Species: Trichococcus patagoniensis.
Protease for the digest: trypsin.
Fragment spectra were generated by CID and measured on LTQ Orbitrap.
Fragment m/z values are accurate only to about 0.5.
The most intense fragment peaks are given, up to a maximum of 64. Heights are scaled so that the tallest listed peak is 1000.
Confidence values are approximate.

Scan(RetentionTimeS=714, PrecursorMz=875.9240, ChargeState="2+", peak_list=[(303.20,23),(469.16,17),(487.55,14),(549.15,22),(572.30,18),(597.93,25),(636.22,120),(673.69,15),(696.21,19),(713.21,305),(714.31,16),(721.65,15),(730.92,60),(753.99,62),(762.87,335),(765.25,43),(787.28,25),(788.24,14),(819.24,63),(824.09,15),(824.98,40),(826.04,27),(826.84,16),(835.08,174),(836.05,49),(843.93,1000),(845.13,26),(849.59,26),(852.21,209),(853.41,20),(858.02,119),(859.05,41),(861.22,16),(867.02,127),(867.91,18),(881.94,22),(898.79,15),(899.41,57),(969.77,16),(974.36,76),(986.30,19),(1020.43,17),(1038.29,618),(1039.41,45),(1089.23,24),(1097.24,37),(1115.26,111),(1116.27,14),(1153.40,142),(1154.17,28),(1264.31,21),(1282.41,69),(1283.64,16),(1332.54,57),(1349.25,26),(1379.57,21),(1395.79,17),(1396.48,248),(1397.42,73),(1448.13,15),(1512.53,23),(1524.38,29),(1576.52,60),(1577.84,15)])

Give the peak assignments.
303.20: y2
549.15: y4
636.22: y5
765.25: y6
852.21: y7
1038.29: y9
1153.40: y10
1282.41: y11
1396.48: y12
1524.38: y13
762.87: y13++
819.24: y14++
713.21: b6
899.41: b8
1115.26: b10
1576.52: b14
835.08: y7-NH3
1264.31: y11-H2O
1379.57: y12-NH3
1097.24: b10-H2O
1332.54: b12-NH3
867.02: p-H2O++
714.31: b6 13C
836.05: y7-NH3 13C
853.41: y7 13C
1039.41: y9 13C
1116.27: b10 13C
1397.42: y12 13C

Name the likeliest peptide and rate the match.
LLKNEDGESESM[Oxidation]VQR, confident, 99%

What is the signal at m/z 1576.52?
Ion: b14. m/z: 1576.52. Corresponds to the first 14 residues (LLKNEDGESESMVQ), charge 1+.

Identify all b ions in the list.
b6, b8, b10 and b14.